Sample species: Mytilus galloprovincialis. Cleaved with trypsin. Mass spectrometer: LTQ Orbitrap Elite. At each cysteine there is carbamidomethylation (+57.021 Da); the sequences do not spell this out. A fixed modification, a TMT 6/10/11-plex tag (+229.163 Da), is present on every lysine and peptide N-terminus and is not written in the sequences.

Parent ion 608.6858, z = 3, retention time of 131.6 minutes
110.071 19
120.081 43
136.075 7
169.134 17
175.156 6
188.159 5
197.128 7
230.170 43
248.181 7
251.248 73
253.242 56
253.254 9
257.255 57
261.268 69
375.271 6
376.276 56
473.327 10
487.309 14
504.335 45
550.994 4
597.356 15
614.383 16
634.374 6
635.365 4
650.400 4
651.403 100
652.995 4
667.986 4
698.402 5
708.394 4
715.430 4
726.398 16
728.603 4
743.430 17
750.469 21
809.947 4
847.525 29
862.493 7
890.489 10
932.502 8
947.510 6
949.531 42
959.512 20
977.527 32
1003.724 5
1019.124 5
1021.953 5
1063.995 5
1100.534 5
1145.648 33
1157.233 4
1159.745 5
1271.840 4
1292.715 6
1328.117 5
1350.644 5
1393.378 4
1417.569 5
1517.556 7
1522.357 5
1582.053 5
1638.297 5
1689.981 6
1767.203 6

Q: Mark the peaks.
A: 376.276 y1+, 504.335 y2+, 651.403 y3+, 750.469 y4+, 847.525 y5+, 614.383 b3+, 743.430 b4+, 890.489 b5+, 977.527 b6+, 487.309 y2-NH3+, 634.374 y3-NH3+, 597.356 b3-NH3+, 726.398 b4-NH3+, 959.512 b6-H2O+, 715.430 a4+, 949.531 a6+, 169.134 internal-PV-CO, 197.128 internal-PV, 120.081 F immonium, 230.170 cleaved tag

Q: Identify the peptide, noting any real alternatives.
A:
1) RLDEFSPVFQK | near certain, 99%

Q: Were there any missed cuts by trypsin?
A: 1 in total, after R1.

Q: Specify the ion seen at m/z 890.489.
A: Peak m/z 890.489 -> b5+: the first 5 residues (RLDEF), charge 1+.

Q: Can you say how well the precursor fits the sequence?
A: From the calculated m/z, 608.6855, an error of +0.5 ppm follows.

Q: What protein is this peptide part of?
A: Titin (MGAL_10B059352, A0A8B6G044), residues 725 to 735.